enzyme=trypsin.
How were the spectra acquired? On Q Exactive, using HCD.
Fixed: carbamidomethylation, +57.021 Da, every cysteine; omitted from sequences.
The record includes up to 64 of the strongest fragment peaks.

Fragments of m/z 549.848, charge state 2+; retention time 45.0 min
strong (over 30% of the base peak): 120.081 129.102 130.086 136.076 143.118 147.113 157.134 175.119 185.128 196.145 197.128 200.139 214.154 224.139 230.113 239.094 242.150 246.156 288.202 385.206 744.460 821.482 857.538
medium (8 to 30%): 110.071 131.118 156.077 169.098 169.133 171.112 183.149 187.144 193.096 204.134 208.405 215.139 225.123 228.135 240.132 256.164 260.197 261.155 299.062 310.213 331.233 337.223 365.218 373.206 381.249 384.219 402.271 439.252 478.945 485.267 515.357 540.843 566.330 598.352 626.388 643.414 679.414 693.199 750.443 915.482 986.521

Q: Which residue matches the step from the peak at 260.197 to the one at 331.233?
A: Gap of 71.036 observed, consistent with residue mass 71.037 for alanine (A).

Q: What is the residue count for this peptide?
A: Length: 10 residues.

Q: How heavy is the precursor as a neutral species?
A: Neutral mass = 2 × (m/z − 1.00728) = 1097.681 Da.

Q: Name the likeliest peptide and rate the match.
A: QLLTQLAAIK (99%)

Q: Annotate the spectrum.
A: 147.113 y1+, 214.154 a2+, 744.460 y7+, 129.102 y1-H2O+, 224.139 b2-H2O+, 242.150 b2+, 821.482 b8-H2O+, 130.086 y1-NH3+, 857.538 y8+, 515.357 y5+, 331.233 y3+, 540.843 p-H2O++, 260.197 y2+, 402.271 y4+, 643.414 y6+, 256.164 internal-LAA, 225.123 b2-NH3+, 750.443 b7-H2O+, 626.388 y6-NH3+, 679.414 b6-H2O+, 566.330 b5-H2O+, 439.252 b4-NH3+, 337.223 b3-H2O+

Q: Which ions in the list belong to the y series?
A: y1, y2, y3, y4, y5, y6, y7 and y8.